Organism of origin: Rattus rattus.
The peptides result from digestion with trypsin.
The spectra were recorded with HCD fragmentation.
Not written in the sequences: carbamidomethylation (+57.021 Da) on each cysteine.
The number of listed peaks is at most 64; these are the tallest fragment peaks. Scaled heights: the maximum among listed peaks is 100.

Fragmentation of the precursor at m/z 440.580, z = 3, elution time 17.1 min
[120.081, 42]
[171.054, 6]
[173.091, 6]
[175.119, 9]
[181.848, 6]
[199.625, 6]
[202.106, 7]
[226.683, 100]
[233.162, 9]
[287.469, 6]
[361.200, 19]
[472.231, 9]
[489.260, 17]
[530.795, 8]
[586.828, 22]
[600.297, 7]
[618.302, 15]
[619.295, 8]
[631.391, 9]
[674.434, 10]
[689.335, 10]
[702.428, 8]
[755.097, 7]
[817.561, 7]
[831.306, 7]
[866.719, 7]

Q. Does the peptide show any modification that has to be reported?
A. Modifications to report: none.

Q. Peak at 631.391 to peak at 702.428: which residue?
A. Between the peaks lies a gap of 71.037, matching alanine (A), for which the residue mass is 71.037.

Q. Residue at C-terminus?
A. Arginine (R).

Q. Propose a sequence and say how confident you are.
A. FLRLTAEQWR - 0.99

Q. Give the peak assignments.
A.
immonium F: 120.081
internal TA: 173.091
y1: 175.119
a2: 233.162
y2: 361.200
y3-NH3: 472.231
y3: 489.260
y9^2+: 586.828
y4-H2O: 600.297
y4: 618.302
b5: 631.391
a6: 674.434
y5: 689.335
b6: 702.428

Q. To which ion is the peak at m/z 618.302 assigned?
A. m/z 618.302 corresponds to y4, i.e. the last 4 residues (EQWR), charge 1+.

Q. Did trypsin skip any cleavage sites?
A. The chain stayed uncut after R3, which makes 1.

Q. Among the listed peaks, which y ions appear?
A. y1, y2, y3, y4, y5 and y9.